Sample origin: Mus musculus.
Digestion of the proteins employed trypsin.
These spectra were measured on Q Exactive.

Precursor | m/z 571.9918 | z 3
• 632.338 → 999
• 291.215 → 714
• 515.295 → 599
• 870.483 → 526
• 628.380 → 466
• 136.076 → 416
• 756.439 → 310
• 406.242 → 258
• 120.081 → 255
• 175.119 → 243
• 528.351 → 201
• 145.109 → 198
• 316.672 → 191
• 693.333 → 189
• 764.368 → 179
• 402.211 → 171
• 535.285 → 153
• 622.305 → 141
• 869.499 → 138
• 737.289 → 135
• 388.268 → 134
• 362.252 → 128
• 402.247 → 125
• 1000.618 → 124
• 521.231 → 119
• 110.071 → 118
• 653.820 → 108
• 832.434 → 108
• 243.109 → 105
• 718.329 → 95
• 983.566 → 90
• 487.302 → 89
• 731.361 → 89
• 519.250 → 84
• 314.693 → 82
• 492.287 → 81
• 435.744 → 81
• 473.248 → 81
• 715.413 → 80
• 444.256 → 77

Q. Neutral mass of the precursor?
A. Mass (neutral) 1712.954 Da, computed as (m/z − 1.00728) × 3.

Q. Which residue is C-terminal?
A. It is lysine (K).

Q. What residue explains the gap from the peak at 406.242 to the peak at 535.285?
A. The difference is 129.043, which corresponds to glutamate (E), residue mass 129.043.

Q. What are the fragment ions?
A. 291.215 [y1 +K(+144.10)] | 406.242 [y2 +D] | 535.285 [y3 +E] | 632.338 [y4 +P] | 316.672 [y4^2] | 402.211 [b2 +(+144.10)-EQ] | 515.295 [b3 +L] | 628.380 [b4 +I] | 756.439 [b5 +Q] | 870.483 [b6 +N] | 983.566 [b7 +L] | 487.302 [a3] | 243.109 [internal-QN] | 145.109 [tag ion]

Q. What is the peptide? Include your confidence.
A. (+144.10)-EQLIQNLVPEDK(+144.10) (confident)

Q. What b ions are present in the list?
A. b2, b3, b4, b5, b6 and b7.

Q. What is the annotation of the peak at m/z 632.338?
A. For m/z 632.338, the assignment is y4: the last 4 residues (PEDK), charge 1+.

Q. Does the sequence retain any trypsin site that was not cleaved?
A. No, none.

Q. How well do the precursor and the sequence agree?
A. The deviation from the calculated m/z of 571.9924 is -1.0 ppm.